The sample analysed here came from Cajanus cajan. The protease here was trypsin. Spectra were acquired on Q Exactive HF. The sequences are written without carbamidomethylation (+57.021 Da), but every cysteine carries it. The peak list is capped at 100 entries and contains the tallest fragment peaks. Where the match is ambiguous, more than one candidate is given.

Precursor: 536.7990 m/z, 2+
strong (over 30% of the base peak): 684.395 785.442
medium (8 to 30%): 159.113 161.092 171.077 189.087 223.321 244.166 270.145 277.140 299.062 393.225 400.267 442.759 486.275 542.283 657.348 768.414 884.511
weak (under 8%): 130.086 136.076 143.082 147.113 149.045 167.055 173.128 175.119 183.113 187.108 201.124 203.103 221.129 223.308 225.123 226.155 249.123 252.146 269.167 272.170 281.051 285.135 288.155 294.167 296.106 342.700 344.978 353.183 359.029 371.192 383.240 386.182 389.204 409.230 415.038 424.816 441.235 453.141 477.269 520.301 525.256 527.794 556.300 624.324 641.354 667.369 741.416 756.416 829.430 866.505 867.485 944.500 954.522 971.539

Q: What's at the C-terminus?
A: K, lysine.

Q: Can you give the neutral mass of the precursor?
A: 1071.583 Da, calculated as (m/z − 1.00728) × 2.

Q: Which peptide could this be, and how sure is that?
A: TSVTFHRPK
Posterior probability: 99%

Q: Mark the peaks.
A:
m/z 147.113: y1
m/z 244.166: y2
m/z 400.267: y3
m/z 269.167: y4(2+)
m/z 684.395: y5
m/z 342.700: y5(2+)
m/z 785.442: y6
m/z 393.225: y6(2+)
m/z 884.511: y7
m/z 442.759: y7(2+)
m/z 971.539: y8
m/z 486.275: y8(2+)
m/z 189.087: b2
m/z 288.155: b3
m/z 389.204: b4
m/z 829.430: b7
m/z 130.086: y1-17
m/z 226.155: y2-18
m/z 383.240: y3-17
m/z 520.301: y4-17
m/z 667.369: y5-17
m/z 768.414: y6-17
m/z 866.505: y7-18
m/z 867.485: y7-17
m/z 954.522: y8-17
m/z 477.269: y8-18(2+)
m/z 171.077: b2-18
m/z 270.145: b3-18
m/z 371.192: b4-18
m/z 161.092: a2
m/z 527.794: precursor-18(2+)
m/z 159.113: int SV-28
m/z 173.128: int VT-28
m/z 183.113: int VT-18
m/z 187.108: int SV
m/z 201.124: int VT
m/z 221.129: int TF-28
m/z 249.123: int TF
m/z 285.135: int FH
m/z 294.167: int HR
m/z 386.182: int TFH
m/z 441.235: int FHR
m/z 542.283: int TFHR